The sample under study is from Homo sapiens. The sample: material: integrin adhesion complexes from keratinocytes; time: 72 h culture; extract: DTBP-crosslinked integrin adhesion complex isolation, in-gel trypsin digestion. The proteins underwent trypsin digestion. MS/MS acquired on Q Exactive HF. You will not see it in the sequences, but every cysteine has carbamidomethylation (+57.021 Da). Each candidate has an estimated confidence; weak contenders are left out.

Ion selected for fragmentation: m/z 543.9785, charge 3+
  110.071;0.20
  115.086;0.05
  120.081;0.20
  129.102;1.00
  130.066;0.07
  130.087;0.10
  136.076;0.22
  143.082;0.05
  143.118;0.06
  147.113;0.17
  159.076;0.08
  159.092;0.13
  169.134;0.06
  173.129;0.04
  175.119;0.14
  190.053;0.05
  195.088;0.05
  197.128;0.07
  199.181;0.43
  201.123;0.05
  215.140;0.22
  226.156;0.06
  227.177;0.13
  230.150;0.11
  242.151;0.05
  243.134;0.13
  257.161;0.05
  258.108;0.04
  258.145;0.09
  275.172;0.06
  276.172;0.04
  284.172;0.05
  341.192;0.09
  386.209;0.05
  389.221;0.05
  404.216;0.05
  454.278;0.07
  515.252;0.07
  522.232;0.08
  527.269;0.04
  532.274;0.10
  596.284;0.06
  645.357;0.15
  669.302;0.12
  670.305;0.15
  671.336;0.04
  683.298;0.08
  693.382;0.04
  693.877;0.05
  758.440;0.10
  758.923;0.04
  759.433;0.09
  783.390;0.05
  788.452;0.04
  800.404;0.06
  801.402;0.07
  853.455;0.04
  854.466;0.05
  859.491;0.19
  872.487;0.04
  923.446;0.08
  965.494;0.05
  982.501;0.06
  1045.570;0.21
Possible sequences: {"LLETKWTLLQEQK": "99%"}
PTMs: none; Calculated monoisotopic mass: 1628.9138 Da; Mass error: -0.1 ppm; Matched intensity: 47%; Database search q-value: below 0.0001; Taxon: Homo sapiens
Identified fragments: 147.113 [y1]; 275.172 [y2]; 404.216 [y3]; 532.274 [y4]; 645.357 [y5]; 758.440 [y6]; 859.491 [y7]; 1045.570 [y8]; 758.923 [y12^2+]; 227.177 [b2]; 872.487 [b7]; 129.102 [y1-H2O]; 130.087 [y1-NH3]; 257.161 [y2-H2O]; 258.145 [y2-NH3]; 515.252 [y4-NH3]; 693.382 [y11-H2O^2+]; 199.181 [a2]; 159.092 [imm W]